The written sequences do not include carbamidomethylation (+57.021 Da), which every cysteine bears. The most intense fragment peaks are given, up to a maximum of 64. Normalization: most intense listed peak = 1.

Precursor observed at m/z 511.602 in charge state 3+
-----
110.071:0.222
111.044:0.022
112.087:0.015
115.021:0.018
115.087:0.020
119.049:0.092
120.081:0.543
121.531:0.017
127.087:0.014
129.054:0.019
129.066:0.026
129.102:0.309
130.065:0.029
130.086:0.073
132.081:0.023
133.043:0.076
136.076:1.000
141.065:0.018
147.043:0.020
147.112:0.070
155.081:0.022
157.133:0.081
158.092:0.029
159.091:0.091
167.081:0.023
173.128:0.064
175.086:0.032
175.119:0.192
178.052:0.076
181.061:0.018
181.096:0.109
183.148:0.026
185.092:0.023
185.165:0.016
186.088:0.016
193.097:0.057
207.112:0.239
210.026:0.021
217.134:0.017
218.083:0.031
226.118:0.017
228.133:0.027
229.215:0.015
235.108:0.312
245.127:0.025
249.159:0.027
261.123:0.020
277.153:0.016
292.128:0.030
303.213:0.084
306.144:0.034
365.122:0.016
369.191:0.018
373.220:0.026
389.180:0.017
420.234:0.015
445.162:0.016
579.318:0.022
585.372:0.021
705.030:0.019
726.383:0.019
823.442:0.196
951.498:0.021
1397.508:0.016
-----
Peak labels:
R-NH3 immonium	112.087
F immonium	120.081
Y immonium	136.076
y1-NH3	158.092
y1	175.119
a2	207.112
internal PF-CO	217.134
internal QP	226.118
b2	235.108
internal PF	245.127
internal LY-CO	249.159
internal LY	277.153
internal YQ	292.128
y2	303.213
b3	306.144
internal YQP	389.180
y4	579.318
y5	726.383
y6	823.442
y7	951.498
Sequences that fit:
1. YAALYQPFFEKR [99%]
Molecular formula: C75H105N17O18 | Calculated monoisotopic mass: 1531.7823 Da | Bonds covered: 8 of 11 | Measured neutral mass: 1531.784 Da | Order taken from the database: Y1-A2, L4-Y5, F9-E10

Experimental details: Sample: Xenopus laevis. Sample details: material: oocyte lysate, cross-linked, size-exclusion void-volume fractions; time: stage II oocyte. enzyme=trypsin. Data acquired on Q Exactive.